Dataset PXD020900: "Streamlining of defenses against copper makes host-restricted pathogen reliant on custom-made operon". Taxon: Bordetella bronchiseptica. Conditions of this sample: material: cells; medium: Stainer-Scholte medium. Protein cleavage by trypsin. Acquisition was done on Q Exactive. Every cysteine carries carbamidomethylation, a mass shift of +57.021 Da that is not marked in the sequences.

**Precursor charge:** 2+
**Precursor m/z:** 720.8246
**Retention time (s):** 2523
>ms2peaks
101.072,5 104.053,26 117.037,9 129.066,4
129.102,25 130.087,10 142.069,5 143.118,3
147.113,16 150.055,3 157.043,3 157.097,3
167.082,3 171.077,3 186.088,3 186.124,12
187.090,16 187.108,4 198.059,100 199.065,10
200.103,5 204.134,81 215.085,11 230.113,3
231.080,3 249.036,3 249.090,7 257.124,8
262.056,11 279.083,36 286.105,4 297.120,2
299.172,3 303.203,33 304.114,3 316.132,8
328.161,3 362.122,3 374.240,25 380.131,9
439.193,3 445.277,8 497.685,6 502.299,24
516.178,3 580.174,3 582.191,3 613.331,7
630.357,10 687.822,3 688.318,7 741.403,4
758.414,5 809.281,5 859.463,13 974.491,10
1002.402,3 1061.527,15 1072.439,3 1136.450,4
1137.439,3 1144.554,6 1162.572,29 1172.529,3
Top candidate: MM[Oxidation]TSDTQQGAAVGK
Estimated probability: 0.80
Alternative assignments: M[Oxidation]MTSDTQQGAAVGK [0.15]
Positional isomers that this scan does not fully resolve.
Protein match: Receptor family ligand-binding protein (L490_1822, A0ABR4RCL6)
Residues: 176-189
Fragment assignments for the leading candidate: y2 at 204.134, b2 at 279.083, y3 at 303.203, y12 at 1162.572, imm(M) at 104.053, y4 at 374.240, y1-H2O at 129.102, y6 at 502.299, y1 at 147.113, y11 at 1061.527, y9 at 859.463, y2-H2O at 186.124, b2-CH4SO at 215.085, y7 at 630.357, y1-NH3 at 130.087, y10 at 974.491, b3 at 380.131, y5 at 445.277, internal QQ at 257.124, b3-CH4SO at 316.132, internal M[Oxidation]T at 249.090, y7-NH3 at 613.331, y12-H2O at 1144.554, imm(Q) at 101.072, y8 at 758.414, internal GAA at 200.103, y2-NH3 at 187.108, internal GA at 129.066, internal TSD-H2O at 286.105, internal QG at 186.088, b3-H2O at 362.122, internal M[Oxidation]T-H2O at 231.080, internal QGAA at 328.161, internal TQ at 230.113, internal TSD at 304.114, b5 at 582.191, internal GAAV at 299.172, internal VG at 157.097